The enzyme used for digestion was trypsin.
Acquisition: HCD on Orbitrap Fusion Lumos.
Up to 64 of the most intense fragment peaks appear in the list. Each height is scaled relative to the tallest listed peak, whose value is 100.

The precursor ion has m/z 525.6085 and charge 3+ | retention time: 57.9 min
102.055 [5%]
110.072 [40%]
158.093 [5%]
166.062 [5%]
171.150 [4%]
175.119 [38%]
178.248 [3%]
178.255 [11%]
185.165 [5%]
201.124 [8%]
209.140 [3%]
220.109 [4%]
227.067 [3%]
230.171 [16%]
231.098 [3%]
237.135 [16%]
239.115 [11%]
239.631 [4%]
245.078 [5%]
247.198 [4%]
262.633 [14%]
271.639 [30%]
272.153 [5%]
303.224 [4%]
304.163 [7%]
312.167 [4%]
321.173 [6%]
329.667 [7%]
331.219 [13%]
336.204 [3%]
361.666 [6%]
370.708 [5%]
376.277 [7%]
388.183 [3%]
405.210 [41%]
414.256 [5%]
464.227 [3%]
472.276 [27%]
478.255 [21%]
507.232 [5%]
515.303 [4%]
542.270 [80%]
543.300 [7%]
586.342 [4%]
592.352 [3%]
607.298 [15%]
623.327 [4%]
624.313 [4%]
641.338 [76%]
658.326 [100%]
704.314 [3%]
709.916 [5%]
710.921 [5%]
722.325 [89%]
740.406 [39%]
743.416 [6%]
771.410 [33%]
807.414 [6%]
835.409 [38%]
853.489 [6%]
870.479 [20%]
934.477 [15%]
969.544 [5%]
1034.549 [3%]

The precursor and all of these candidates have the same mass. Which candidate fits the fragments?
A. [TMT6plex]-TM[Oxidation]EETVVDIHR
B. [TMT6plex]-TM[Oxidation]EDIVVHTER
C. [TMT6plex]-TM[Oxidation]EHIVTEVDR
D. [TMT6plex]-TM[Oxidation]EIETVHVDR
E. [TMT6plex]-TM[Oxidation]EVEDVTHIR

Pick B, [TMT6plex]-TM[Oxidation]EDIVVHTER. Matched b and y fragment ions: 4 for A, 16 for B, 4 for C, 4 for D and 7 for E.

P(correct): 99%
Matched peaks: 102.055 immonium E, 110.072 immonium H, 158.093 y1-NH3, 175.119 y1, 209.140 int. VH-CO, 227.067 int. ED-H2O, 230.171 cleaved tag, 231.098 int. TE, 237.135 int. VH, 239.115 int. HT, 245.078 int. ED, 262.633 y4-H2O++, 271.639 y4++, 303.224 a1, 304.163 y2, 312.167 y5-H2O++, 321.173 y5++, 331.219 b1, 336.204 int. VVH, 370.708 y6++, 388.183 y3-NH3, 405.210 y3, 414.256 b2-CH4SO, 478.255 b2, 542.270 y4, 543.300 b3-CH4SO, 607.298 b3, 623.327 y5-H2O, 624.313 y5-NH3, 641.338 y5, 658.326 b4-CH4SO, 704.314 b4-H2O, 722.325 b4, 740.406 y6, 771.410 b5-CH4SO, 807.414 a5, 835.409 b5, 853.489 y7, 870.479 b6-CH4SO, 934.477 b6, 969.544 b7-CH4SO